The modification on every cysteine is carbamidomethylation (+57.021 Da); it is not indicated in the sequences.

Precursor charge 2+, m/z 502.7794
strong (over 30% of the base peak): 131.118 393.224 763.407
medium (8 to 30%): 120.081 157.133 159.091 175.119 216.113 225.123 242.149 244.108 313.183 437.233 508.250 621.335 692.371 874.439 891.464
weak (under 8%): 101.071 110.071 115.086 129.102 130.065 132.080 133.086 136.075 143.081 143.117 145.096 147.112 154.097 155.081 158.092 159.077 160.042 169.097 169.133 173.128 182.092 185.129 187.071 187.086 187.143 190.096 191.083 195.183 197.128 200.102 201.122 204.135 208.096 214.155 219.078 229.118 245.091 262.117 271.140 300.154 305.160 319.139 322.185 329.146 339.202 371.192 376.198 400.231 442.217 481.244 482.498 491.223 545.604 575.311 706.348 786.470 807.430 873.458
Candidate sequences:
* IQAALDAFR, probability 0.99
Molecular formula: C45H73N13O13
Monoisotopic mass: 1003.5451 Da
Bond coverage: 8 of 8
Precursor neutral mass: 1003.544 Da
Residues whose order the peaks leave open: none
Peaks accounted for:
y1: 175.119
y2: 322.185
y3: 393.224
y4: 508.250
y5: 621.335
y6: 692.371
y7: 763.407
y8: 891.464
b2: 242.149
b3: 313.183
y1-NH3: 158.092
y2-NH3: 305.160
y3-NH3: 376.198
y4-NH3: 491.223
y8-H2O: 873.458
y8-NH3: 874.439
y8-H2O 2+: 437.233
b2-NH3: 225.123
a2: 214.155
internal AA-CO: 115.086
internal AA: 143.081
internal AL-CO: 157.133
internal DA-CO: 159.077
internal AL: 185.129
internal DA: 187.071
internal QA: 200.102
internal LD-CO: 201.122
internal LD: 229.118
internal QAA: 271.140
internal ALD: 300.154
internal AALD: 371.192
immonium Q: 101.071
immonium F: 120.081

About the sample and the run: Protease used: trypsin. The peptides were measured on Q Exactive.